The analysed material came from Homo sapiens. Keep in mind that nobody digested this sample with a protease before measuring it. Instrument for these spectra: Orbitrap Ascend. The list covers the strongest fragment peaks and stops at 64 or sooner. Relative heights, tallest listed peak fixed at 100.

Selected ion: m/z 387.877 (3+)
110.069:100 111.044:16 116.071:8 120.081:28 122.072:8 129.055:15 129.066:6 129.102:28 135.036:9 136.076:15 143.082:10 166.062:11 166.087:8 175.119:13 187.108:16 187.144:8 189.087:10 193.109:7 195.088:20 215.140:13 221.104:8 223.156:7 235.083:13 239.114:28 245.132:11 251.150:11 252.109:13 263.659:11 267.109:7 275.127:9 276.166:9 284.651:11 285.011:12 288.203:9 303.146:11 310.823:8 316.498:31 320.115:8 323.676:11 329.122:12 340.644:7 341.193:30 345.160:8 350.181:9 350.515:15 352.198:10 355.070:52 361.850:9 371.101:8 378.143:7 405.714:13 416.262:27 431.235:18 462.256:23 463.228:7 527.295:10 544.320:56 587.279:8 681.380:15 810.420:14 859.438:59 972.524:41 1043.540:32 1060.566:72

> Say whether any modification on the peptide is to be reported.
Negative.

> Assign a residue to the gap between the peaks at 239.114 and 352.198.
It works out to 113.084, which fits leucine or isoleucine (L/I) (residue mass 113.084).

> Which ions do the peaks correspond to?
{"288.203": "y2", "416.262": "y3", "544.320": "y4", "681.380": "y5", "341.193": "y5^2", "810.420": "y6", "405.714": "y6^2", "462.256": "y7^2", "1060.566": "y8", "239.114": "b2", "352.198": "b3", "527.295": "y4-17", "1043.540": "y8-17", "221.104": "b2-18", "463.228": "b4-18", "110.069": "immonium H"}

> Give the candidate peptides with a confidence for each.
THLEHQQRI
Confidence: 99%
Other contenders: nothing close

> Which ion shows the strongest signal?
m/z 110.069 = immonium H; the immonium ion of histidine.

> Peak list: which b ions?
b2 and b3.

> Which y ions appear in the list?
y2, y3, y4, y5, y6, y7 and y8.